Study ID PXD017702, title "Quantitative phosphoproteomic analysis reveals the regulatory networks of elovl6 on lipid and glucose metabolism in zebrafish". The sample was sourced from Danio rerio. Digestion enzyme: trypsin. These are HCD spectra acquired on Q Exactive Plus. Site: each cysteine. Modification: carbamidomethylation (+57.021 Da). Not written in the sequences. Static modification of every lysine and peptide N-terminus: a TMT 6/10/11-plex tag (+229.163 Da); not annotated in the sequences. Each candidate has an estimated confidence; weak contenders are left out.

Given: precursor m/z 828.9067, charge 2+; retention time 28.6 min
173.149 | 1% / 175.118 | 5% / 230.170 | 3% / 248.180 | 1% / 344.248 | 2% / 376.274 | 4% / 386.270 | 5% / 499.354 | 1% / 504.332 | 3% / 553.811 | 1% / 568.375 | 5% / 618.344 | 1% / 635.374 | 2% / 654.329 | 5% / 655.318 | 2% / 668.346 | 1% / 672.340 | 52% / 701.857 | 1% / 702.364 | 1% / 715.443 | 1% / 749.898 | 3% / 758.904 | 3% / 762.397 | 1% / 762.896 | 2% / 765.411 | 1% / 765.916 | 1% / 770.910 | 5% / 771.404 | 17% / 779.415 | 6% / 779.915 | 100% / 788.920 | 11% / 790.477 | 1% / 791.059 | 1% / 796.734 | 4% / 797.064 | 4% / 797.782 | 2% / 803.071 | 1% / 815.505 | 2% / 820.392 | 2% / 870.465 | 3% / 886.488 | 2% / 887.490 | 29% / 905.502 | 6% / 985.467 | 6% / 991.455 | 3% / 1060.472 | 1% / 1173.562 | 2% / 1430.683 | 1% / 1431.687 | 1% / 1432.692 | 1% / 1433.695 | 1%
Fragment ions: {"prec-H3PO4 2+": 779.915, "y7": 672.340, "b6-H3PO4": 887.490, "b6": 985.467, "b1": 386.270, "b3-H3PO4": 568.375, "y7-H2O": 654.329, "y1": 175.118, "whole tag": 230.170, "y10": 991.455, "y7-NH3": 655.318, "y12-H3PO4": 1173.562, "prec-NH3 2+": 820.392, "b2": 499.354, "y11-H3PO4": 1060.472, "b4-H3PO4": 715.443}
Best hit: RLS[Phospho]FGDPAGNASR
Assignment confidence: secure
PTMs: phosphorylation on S3; Calculated mass: 1655.7984 Da; Precursor error: +0.3 ppm; Matched intensity: 68%; Protein: Nuclear envelope pore membrane protein POM 121 (pom121, F1R543); Organism: Danio rerio; Residues whose order the peaks leave open: F4-D6, P7-S12